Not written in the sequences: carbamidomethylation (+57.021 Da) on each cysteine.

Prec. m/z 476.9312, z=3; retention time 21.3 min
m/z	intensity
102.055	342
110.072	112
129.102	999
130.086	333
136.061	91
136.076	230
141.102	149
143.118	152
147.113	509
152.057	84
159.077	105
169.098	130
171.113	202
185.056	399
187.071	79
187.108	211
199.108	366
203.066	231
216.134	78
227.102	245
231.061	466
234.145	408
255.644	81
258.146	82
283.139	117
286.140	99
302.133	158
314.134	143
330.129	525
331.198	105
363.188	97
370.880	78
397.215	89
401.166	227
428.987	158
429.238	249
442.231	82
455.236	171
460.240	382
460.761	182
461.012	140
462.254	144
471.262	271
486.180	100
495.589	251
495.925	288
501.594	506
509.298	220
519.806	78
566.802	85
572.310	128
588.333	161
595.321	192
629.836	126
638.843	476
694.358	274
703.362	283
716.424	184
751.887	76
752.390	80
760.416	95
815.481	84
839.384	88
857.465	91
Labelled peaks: 102.055 = imm(E), 129.102 = y1-H2O, 130.086 = y1-NH3, 147.113 = y1, 258.146 = y2-H2O, 363.188 = y3, 429.238 = y8^2, 462.254 = y4, 471.262 = b4, 572.310 = b5, 760.416 = y7, 857.465 = y8
Proposed peptide: REGKTPGQIVSEK [90%]
Elemental formula: C60H105N19O21
Explained intensity: 25%
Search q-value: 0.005
Order taken from the database: R1-K4, G7-I9, S11-E12

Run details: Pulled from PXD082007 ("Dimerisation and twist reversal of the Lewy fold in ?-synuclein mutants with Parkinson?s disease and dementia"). The specimen is from Homo sapiens. Digestion was done with trypsin. MS/MS fragmentation: HCD.